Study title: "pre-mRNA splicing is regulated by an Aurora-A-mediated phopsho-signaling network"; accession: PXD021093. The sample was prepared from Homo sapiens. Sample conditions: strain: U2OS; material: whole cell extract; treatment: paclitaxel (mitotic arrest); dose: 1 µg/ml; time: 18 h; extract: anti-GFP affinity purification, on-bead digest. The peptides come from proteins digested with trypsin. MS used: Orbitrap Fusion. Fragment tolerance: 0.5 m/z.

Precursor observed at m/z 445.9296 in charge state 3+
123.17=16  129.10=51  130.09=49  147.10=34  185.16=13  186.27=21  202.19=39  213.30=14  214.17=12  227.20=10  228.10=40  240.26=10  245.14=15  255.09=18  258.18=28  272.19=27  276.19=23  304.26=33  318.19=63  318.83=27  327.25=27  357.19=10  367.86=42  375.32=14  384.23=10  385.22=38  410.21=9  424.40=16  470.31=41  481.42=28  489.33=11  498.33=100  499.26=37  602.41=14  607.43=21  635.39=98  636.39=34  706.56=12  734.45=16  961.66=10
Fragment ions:
| m/z | ion |
|---|---|
| 147.10 | y1 +K |
| 276.19 | y2 +E |
| 375.32 | y3 +V |
| 489.33 | y4 +N |
| 245.14 | y4(2+) |
| 602.41 | y5 +L |
| 272.19 | b2 +DR |
| 385.22 | b3 +L |
| 498.33 | b4 +I |
| 635.39 | b5 +H |
| 734.45 | b6 +V |
| 367.86 | b6(2+) |
| 424.40 | b7(2+) +L |
| 961.66 | b8 +N |
| 481.42 | b8(2+) |
| 129.10 | y1-H2O |
| 258.18 | y2-H2O |
| 255.09 | b2-NH3 |
| 470.31 | a4 |
| 318.19 | b5(2+) or y8(3+) |
| 357.19 | y3-H2O or a3 |
| 499.26 | b4 isotope |
| 636.39 | b5 isotope |
Matches:
  DRLIHVLNVEK - 99%
Mods: none; Molecular formula: C59H102N18O17; Intensity explained: 68%; Cleavages seen: 9 of 10; Organism: Homo sapiens; Observed mass: 1334.767 Da; Residues whose order the peaks leave open: D1-R2